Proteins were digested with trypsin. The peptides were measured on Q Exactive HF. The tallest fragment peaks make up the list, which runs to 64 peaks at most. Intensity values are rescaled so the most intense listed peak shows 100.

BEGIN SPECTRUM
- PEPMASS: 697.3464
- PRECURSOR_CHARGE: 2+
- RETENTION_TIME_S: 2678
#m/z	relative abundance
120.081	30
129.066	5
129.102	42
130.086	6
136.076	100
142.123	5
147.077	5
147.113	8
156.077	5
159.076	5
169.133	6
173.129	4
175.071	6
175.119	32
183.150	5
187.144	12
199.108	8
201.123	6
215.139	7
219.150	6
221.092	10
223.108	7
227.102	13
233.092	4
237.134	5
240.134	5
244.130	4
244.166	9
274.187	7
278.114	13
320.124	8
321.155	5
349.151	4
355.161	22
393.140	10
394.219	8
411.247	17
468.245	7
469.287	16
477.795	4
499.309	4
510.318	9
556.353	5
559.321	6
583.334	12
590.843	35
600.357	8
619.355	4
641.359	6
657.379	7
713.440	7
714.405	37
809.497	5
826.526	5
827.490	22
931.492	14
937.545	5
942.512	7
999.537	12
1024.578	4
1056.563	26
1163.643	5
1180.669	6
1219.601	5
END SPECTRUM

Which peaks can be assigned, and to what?
y(1)+ at 175.119 | y(2)+ at 274.187 | y(3)+ at 411.247 | y(4)+ at 510.318 | y(5)+ at 657.379 | y(6)+ at 714.405 | y(7)+ at 827.490 | y(8)+ at 942.512 | y(9)+ at 999.537 | y(10)+ at 1056.563 | b(2)+ at 175.071 | y(3)-NH3+ at 394.219 | b(3)-H2O+ at 320.124 | a(2)+ at 147.077 | internal YG at 221.092 | internal VH at 237.134 | internal YGG at 278.114 | internal YGGD at 393.140 | imm. F at 120.081 | imm. Y at 136.076

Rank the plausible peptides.
SSYGGDIGFVHVR
Probability: 99%

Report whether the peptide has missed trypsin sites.
No.